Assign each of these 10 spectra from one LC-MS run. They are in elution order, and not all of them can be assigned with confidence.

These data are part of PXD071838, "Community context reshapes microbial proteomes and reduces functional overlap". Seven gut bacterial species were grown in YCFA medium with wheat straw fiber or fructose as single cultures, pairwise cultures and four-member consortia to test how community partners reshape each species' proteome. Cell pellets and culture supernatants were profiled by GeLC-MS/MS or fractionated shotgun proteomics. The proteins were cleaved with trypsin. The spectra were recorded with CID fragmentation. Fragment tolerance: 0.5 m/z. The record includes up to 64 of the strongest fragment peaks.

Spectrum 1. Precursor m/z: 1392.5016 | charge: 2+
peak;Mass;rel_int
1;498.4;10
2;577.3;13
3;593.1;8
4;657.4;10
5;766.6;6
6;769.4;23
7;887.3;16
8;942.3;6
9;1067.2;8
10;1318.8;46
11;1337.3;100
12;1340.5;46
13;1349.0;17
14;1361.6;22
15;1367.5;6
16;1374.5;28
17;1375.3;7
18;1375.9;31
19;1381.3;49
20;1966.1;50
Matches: unknown

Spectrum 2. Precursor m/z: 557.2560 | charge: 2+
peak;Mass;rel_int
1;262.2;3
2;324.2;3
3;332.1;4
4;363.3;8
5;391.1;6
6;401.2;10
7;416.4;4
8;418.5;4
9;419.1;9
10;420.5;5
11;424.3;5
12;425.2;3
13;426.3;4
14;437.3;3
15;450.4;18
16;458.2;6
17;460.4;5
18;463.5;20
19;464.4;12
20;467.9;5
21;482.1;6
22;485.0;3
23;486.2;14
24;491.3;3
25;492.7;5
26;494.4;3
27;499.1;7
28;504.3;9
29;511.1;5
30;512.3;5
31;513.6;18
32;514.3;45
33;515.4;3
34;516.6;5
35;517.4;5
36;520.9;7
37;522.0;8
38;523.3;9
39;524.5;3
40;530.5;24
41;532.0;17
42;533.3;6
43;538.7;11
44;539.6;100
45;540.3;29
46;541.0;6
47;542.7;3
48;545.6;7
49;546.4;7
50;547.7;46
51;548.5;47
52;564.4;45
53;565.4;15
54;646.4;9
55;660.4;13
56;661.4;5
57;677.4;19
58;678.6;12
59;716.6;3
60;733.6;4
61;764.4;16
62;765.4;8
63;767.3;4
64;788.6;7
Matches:
#1 EGYSINSTDK (prob. 99%)
Elemental formula: C46H72N12O20
Cleavages seen: 6 of 9
Peak assignments:
  262.2 y2
  363.3 y3
  450.4 y4
  564.4 y5
  677.4 y6
  764.4 y7
  437.3 b4
  546.4 y5-H2O
  660.4 y6-NH3
  332.1 b3-H2O
  419.1 b4-H2O
  646.4 b6-H2O
  548.5 parent-H2O 2+
  565.4 y5 isotope
  661.4 y6-NH3 isotope
  765.4 y7 isotope

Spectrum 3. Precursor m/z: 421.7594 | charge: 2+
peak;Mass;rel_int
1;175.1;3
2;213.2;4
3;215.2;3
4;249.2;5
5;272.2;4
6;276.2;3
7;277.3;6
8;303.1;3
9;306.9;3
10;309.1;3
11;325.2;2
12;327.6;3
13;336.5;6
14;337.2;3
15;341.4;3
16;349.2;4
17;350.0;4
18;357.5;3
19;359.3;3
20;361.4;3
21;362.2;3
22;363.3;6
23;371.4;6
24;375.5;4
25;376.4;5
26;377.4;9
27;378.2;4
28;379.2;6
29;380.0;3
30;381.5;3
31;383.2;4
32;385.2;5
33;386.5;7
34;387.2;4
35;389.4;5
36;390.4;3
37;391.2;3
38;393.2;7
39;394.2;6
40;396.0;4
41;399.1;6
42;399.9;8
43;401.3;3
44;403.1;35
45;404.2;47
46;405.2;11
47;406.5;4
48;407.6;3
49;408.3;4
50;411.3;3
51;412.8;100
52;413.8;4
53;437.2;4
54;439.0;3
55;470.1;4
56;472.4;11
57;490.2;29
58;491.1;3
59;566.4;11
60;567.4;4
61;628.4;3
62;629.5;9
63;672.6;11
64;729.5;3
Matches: unknown

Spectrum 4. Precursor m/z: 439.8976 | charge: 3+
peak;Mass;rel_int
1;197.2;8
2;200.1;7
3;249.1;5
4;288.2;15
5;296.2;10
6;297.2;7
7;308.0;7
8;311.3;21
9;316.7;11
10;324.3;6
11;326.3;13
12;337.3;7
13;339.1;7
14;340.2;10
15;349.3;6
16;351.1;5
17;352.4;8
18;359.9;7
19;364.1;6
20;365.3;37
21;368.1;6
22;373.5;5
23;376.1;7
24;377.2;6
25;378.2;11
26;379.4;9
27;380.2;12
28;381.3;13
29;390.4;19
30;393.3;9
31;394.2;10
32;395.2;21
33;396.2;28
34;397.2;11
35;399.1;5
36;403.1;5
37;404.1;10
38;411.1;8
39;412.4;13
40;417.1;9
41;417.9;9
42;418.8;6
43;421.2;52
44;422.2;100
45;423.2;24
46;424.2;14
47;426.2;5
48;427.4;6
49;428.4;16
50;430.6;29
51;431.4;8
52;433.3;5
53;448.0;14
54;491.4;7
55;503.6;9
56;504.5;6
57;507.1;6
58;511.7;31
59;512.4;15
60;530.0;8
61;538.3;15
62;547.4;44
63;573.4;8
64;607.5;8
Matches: no peptide assigned

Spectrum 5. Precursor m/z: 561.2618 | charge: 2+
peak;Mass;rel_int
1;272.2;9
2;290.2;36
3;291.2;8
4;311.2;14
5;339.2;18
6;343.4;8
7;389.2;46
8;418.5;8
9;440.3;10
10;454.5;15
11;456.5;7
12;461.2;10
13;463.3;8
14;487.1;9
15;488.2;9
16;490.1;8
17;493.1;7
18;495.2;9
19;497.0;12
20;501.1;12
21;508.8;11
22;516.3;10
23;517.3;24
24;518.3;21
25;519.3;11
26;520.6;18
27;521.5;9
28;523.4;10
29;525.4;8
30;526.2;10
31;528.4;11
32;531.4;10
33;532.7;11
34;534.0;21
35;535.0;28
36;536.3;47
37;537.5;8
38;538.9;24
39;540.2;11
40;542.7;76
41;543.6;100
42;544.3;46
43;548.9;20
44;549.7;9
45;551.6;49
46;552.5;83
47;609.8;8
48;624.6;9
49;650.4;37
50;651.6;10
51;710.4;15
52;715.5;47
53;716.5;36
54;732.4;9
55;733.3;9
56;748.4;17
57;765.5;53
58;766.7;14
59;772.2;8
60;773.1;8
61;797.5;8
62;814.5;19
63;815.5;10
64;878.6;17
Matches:
#1 ENIDNFVDR (prob. 98%)
Elemental formula: C47H72N14O18
Cleavages seen: 7 of 8
Peak assignments:
  290.2 y2
  389.2 y3
  536.3 y4
  650.4 y5
  765.5 y6
  878.6 y7
  497.0 y8 2+
  733.3 b6
  272.2 y2-H2O
  339.2 b3-H2O
  814.5 b7-H2O
  552.5 parent-H2O 2+
  815.5 b7-H2O isotope

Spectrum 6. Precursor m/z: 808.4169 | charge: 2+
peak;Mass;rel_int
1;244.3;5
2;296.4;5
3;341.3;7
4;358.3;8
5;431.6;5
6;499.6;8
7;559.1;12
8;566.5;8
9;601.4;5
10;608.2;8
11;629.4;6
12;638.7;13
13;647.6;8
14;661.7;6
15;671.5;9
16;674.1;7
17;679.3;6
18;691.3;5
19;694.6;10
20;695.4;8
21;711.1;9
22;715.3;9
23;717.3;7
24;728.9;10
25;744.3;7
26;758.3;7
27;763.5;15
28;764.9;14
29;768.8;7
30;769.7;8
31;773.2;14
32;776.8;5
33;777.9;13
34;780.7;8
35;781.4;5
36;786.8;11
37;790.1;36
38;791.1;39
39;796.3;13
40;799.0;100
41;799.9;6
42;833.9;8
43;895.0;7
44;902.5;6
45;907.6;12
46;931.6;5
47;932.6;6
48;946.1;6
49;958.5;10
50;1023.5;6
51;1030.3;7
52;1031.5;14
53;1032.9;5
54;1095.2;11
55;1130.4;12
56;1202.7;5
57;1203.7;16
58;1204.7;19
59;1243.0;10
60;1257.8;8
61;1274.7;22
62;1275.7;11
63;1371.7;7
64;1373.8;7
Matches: not identified

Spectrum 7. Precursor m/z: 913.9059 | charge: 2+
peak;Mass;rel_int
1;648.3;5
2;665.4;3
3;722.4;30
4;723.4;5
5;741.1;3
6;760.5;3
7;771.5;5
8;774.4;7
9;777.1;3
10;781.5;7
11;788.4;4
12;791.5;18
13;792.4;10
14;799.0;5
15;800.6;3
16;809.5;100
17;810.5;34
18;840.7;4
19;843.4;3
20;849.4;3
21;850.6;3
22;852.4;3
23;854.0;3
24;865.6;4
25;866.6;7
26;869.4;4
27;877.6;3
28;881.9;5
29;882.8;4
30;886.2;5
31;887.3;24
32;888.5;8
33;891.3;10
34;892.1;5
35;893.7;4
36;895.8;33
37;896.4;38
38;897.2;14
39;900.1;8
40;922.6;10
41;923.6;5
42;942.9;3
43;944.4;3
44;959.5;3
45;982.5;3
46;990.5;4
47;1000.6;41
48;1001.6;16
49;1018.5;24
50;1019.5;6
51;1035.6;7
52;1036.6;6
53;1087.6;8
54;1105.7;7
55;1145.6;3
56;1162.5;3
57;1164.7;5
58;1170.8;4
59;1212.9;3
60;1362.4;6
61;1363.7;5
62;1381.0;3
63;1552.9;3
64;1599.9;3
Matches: unassigned

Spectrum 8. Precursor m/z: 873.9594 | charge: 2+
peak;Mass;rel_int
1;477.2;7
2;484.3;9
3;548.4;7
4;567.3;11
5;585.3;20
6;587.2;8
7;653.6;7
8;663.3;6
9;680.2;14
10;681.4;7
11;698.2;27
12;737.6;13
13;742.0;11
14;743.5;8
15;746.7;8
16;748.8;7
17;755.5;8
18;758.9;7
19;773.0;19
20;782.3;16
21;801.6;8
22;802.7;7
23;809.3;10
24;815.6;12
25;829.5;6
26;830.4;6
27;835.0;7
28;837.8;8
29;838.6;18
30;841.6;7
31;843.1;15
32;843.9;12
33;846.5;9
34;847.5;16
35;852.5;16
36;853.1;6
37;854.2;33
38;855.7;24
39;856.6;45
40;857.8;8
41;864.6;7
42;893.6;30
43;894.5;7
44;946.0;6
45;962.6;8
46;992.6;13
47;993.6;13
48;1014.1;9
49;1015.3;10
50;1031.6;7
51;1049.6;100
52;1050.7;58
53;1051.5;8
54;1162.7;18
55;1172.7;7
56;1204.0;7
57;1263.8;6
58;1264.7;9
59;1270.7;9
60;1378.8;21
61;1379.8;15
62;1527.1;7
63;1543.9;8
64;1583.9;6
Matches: unknown

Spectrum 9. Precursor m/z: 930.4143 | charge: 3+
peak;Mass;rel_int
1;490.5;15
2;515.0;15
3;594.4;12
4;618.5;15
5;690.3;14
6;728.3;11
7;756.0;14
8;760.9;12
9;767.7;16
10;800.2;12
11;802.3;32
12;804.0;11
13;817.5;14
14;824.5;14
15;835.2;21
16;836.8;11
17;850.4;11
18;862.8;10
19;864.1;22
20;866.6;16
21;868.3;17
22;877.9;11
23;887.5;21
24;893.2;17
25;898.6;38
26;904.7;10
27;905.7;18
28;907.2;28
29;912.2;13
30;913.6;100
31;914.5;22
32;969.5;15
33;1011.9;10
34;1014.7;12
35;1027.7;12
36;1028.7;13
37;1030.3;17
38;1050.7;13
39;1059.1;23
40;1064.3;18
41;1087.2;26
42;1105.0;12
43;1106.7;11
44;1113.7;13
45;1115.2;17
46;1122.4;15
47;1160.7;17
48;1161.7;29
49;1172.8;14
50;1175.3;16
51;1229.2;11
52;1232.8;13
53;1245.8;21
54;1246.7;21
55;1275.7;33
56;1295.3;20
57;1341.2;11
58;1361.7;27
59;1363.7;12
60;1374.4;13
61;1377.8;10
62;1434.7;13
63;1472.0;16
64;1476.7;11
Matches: not identified

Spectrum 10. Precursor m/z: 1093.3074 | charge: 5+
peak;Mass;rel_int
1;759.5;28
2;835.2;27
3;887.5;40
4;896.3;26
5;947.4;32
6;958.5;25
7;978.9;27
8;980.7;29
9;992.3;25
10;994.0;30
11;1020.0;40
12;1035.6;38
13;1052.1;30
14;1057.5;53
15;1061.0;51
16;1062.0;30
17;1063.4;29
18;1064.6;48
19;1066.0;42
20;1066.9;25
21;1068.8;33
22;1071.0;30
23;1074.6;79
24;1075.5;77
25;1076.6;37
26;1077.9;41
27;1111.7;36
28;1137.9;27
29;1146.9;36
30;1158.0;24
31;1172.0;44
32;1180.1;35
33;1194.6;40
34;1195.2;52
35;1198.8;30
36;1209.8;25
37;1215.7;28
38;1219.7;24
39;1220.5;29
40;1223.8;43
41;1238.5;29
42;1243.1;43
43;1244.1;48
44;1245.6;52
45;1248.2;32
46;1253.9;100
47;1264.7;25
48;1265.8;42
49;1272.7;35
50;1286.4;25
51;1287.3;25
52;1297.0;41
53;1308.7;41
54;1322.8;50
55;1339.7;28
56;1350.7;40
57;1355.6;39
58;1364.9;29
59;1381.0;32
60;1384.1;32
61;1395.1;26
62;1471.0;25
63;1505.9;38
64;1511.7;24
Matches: no reliable match